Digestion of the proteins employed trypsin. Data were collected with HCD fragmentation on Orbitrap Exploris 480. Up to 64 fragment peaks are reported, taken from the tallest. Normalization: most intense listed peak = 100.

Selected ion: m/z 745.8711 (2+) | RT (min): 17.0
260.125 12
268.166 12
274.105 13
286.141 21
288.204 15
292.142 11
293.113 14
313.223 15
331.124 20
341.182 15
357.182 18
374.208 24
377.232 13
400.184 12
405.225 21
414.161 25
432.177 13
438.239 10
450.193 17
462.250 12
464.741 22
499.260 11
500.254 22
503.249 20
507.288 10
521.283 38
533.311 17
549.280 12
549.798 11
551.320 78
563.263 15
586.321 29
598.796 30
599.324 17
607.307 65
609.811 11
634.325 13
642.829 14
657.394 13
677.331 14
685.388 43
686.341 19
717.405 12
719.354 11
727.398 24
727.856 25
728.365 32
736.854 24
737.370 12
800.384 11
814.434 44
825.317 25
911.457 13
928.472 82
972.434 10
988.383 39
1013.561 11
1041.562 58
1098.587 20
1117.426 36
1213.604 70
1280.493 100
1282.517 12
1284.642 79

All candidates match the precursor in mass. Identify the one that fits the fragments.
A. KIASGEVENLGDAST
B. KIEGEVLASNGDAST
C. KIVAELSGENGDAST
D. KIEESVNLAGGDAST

A fits best.

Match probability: 0.99
Peak annotations: 260.13 is y3-18, 274.11 is internal SGE, 286.14 is internal GEV, 313.22 is b3, 331.12 is internal GDAS, 400.18 is internal NLGD, 432.18 is y5-18, 464.74 is b9^2, 521.28 is b10^2, 549.80 is b11^2, 563.26 is y6, 586.32 is b6, 598.80 is b12-17^2, 607.31 is b12^2, 642.83 is b13^2, 657.39 is a7, 677.33 is b14-18^2, 685.39 is b7, 686.34 is b14^2, 736.85 is precursor-18^2, 737.37 is precursor-17^2, 814.43 is b8, 911.46 is b9-17, 928.47 is b9, 1013.56 is a10, 1041.56 is b10, 1098.59 is b11, 1213.60 is b12, 1284.64 is b13